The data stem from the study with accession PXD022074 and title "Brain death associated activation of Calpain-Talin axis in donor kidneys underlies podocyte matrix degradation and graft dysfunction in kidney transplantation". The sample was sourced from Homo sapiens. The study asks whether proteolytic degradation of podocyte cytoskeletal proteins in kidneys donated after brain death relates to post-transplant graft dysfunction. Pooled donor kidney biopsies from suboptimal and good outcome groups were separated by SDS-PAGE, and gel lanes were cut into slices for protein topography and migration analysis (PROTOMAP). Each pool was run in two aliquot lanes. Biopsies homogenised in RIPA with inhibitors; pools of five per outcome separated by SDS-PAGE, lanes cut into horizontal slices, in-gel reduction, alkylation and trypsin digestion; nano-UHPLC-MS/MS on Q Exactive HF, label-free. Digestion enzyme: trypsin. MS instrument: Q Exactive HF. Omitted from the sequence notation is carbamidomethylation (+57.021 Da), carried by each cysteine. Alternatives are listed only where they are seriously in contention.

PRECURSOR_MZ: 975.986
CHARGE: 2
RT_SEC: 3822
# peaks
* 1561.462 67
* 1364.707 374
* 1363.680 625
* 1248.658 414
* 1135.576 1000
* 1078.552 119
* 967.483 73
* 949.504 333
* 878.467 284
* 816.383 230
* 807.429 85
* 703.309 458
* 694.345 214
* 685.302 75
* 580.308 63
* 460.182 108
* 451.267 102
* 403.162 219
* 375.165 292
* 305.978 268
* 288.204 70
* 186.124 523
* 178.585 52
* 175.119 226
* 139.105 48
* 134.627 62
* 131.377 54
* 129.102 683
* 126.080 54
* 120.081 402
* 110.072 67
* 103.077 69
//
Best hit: [Gln->pyro-Glu]-QSGFGKDLGEAALNEYLR (very high, 99%)
Modified residues: cyclisation to pyroglutamate on the N-terminus; Monoisotopic mass: 1949.9483 Da; Bond coverage: 14 of 17; Taxon: Homo sapiens
Ions assigned: 175.119 [y1], 288.204 [y2], 451.267 [y3], 580.308 [y4], 694.345 [y5], 807.429 [y6], 878.467 [y7], 949.504 [y8], 1078.552 [y9], 1135.576 [y10], 1248.658 [y11], 1363.680 [y12], 403.162 [b4], 460.182 [b5], 703.309 [b7], 816.383 [b8], 685.302 [b7-H2O], 375.165 [a4], 967.483 [precursor-NH3(2+)], 186.124 [internal-GK], 120.081 [F immonium]